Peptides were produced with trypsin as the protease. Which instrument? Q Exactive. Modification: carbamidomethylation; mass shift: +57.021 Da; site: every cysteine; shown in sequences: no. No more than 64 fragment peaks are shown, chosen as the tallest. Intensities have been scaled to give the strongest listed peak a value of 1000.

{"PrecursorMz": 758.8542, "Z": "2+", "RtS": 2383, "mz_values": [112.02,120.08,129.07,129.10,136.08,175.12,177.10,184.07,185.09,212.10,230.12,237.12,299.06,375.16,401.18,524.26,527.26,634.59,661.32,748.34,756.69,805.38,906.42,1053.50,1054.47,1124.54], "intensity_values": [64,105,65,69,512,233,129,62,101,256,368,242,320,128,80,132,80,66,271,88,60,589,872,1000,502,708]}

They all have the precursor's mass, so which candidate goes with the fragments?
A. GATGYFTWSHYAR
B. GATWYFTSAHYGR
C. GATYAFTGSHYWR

C
For the b and y ions, the match counts are 3 for A, 3 for B and 10 for C.

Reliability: 99%
Annotated peaks: [(120.08, "imm F"), (129.07, "b2"), (136.08, "imm Y"), (175.12, "y1"), (212.10, "b3-18"), (230.12, "b3"), (375.16, "b4-18"), (524.26, "y3"), (661.32, "y4"), (748.34, "y5"), (805.38, "y6"), (906.42, "y7"), (1053.50, "y8"), (1124.54, "y9")]